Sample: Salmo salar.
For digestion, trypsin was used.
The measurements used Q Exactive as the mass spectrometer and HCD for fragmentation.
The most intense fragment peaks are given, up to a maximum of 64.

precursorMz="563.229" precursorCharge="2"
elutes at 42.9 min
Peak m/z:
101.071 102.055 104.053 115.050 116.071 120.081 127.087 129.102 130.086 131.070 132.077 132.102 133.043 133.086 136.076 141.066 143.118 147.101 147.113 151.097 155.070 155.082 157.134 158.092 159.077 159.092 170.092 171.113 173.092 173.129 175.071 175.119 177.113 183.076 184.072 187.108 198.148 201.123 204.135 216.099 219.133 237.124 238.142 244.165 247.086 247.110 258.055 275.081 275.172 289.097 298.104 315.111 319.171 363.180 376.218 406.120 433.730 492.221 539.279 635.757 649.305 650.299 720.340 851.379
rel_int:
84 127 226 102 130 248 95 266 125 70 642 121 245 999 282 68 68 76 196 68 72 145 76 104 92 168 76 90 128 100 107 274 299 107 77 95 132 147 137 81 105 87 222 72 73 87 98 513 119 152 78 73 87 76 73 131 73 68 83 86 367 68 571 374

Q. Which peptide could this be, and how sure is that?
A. NC[+57.0215]MASGWSGR (confidence 99%)

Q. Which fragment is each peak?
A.
* 104.05 = imm(M)
* 133.04 = imm(C(cam))
* 158.09 = y1-NH3
* 159.09 = imm(W)
* 175.12 = y1
* 216.10 = int ASG
* 247.09 = a2
* 258.06 = b2-NH3
* 275.08 = b2
* 319.17 = y3
* 406.12 = b3
* 649.31 = y6
* 720.34 = y7
* 851.38 = y8